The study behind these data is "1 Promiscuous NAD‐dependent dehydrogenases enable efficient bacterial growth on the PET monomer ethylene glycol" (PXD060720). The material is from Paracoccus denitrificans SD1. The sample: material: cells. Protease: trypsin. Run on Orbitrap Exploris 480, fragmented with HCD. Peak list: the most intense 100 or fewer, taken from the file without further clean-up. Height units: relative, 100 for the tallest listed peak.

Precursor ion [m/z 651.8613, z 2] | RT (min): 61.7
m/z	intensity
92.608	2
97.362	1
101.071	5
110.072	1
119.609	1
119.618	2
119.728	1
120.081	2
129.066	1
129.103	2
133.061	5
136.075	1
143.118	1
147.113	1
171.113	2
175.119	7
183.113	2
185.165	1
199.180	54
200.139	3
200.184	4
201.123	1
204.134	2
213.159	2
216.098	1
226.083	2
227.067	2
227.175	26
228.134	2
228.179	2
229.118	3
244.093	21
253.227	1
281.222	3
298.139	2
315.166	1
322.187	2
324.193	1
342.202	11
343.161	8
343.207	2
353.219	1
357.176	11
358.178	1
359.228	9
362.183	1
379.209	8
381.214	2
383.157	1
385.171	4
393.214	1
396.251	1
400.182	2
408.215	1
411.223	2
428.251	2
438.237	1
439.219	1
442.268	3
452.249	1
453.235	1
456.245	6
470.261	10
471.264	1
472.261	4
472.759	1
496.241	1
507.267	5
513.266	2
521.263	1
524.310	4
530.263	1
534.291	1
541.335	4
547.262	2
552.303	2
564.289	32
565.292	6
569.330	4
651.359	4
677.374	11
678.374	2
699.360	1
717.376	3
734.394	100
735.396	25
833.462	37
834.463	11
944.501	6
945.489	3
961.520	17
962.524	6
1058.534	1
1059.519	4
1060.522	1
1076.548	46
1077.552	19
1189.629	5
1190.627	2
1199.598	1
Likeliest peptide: LLDQVGLGQGFR
Assignment confidence: almost certain, 99%
PTMs: none; Molecular formula: C58H95N17O17; Calculated mass: 1301.7092 Da; Precursor error: -0.9 ppm; Cleavages seen: 11 of 11; Precursor neutral mass: 1301.708 Da; Order not fixed by the main ion series: none
Peak assignments:
m/z 101.07: imm(Q)
m/z 120.08: imm(F)
m/z 143.12: int GL-CO
m/z 171.11: int GL
m/z 175.12: y1
m/z 199.18: a2
m/z 200.14: int QV-CO
m/z 200.18: a2 isotope
m/z 201.12: int LD-CO
m/z 216.10: int DQ-CO
m/z 227.18: b2
m/z 228.13: int QV
m/z 228.18: b2 isotope
m/z 229.12: int LD
m/z 244.09: int DQ
m/z 322.19: y2
m/z 324.19: b3-H2O
m/z 342.20: b3
m/z 343.16: int DQV
m/z 343.21: b3 isotope
m/z 357.18: int LDQ
m/z 358.18: int LDQ isotope
m/z 362.18: y3-NH3
m/z 379.21: y3
m/z 400.18: int DQVG
m/z 442.27: a4
m/z 452.25: b4-H2O
m/z 453.24: b4-NH3
m/z 456.25: int LDQV
m/z 470.26: b4
m/z 471.26: b4 isotope
m/z 507.27: y4
m/z 530.26: y10-NH3++
m/z 541.34: a5
m/z 547.26: y5-NH3
m/z 552.30: b5-NH3
m/z 564.29: y5
m/z 565.29: y5 isotope
m/z 569.33: b5
m/z 677.37: y6
m/z 678.37: y6 isotope
m/z 734.39: y7
m/z 735.40: y7 isotope
m/z 833.46: y8
m/z 834.46: y8 isotope
m/z 944.50: y9-NH3
m/z 961.52: y9
m/z 962.52: y9 isotope
m/z 1058.53: y10-H2O
m/z 1059.52: y10-NH3
m/z 1060.52: y10-NH3 isotope
m/z 1076.55: y10
m/z 1077.55: y10 isotope
m/z 1189.63: y11
m/z 1190.63: y11 isotope